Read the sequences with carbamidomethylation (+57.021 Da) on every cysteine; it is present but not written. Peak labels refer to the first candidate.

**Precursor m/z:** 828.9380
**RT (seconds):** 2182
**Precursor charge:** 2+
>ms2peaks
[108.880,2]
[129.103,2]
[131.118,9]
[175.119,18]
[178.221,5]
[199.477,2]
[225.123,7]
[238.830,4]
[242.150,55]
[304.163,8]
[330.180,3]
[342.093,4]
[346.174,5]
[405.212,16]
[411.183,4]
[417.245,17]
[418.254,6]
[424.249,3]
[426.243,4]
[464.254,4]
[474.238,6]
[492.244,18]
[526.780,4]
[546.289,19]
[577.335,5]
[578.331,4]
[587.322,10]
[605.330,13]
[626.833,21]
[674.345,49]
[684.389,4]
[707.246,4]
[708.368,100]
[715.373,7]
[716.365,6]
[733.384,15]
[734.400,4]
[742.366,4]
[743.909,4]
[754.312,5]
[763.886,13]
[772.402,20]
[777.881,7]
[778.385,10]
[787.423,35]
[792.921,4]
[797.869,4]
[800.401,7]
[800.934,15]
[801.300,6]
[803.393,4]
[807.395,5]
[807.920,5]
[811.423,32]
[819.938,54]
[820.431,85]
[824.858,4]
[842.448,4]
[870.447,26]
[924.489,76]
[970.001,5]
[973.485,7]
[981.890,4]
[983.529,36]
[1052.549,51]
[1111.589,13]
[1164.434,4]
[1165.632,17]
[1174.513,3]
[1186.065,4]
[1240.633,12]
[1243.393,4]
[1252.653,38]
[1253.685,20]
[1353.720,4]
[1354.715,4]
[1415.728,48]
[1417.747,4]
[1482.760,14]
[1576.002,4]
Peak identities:
ion	m/z
y1 +R	175.119
y2 +E	304.163
y3 +L	417.245
y4 +E	546.289
y5 +Q	674.345
y7 +HI	924.489
y8 +Q	1052.549
y8^2	526.780
y9 +L	1165.632
y10 +S	1252.653
y10^2	626.833
y11 +Y	1415.728
y11^2	708.368
y12^2 +Q	772.402
b2 +LQ	242.150
b3 +Y	405.212
b4 +S	492.244
b5 +L	605.330
b6 +Q	733.384
b7 +H	870.447
b8 +I	983.529
b9 +Q	1111.589
b10 +E	1240.633
b11 +L	1353.720
b12 +E	1482.760
y12-NH3^2	763.886
b2-NH3	225.123
b4-H2O	474.238
b5-H2O	587.322
b6-H2O	715.373
b6-NH3	716.365
a4	464.254
a5	577.335
a7	842.448
precursor-H2O^2	819.938
precursor-NH3^2	820.431
b11 iso1	1354.715
Putative IDs:
1. LQYSLQHIQELER (prob. 0.99)
Modifications: none; Precursor mass error: -1.0 ppm; Share of listed intensity explained: 77%; Cleavages seen: 12 of 12; Observed mass: 1655.861 Da; Order not fixed by the main ion series: none

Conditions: Sample conditions: run type: standard. Fragmentation used: HCD. Source: synthetic peptides.